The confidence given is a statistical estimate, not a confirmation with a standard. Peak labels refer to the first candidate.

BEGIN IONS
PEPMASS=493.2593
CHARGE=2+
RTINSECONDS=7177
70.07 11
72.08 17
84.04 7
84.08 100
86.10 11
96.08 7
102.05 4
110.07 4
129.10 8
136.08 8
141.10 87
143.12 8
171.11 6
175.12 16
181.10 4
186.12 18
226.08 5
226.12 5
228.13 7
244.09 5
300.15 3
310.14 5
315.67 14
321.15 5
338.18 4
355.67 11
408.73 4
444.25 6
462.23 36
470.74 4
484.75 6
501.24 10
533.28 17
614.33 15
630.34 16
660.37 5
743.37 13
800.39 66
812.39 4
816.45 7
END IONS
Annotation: imm. E-H2O 84.04 | imm. K-NH3 84.08 | imm. L/I 86.10 | imm. E 102.05 | imm. Y 136.08 | y1 175.12 | b1 186.12 | b2-NH3 226.12 | int. GEL 300.15 | y2-NH3 321.15 | y2 338.18 | precursor-NH3++ 484.75 | y3 501.24 | y4 614.33 | y5 743.37 | y6 800.39
Proposed peptide: [+57.0215]-KGELYYR
Posterior probability: 65%
Other candidates: K[+57.0215]GELYYR - 25%
Same sequence; the site is what is uncertain.
Source protein: Citrate synthase (gltA, P56062)
Protein positions: 63-69
Observed mass: 984.504 Da

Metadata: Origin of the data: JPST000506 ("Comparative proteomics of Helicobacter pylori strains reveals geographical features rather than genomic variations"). Sample conditions: organism: Helicobacter pylori. Digestion enzyme: trypsin.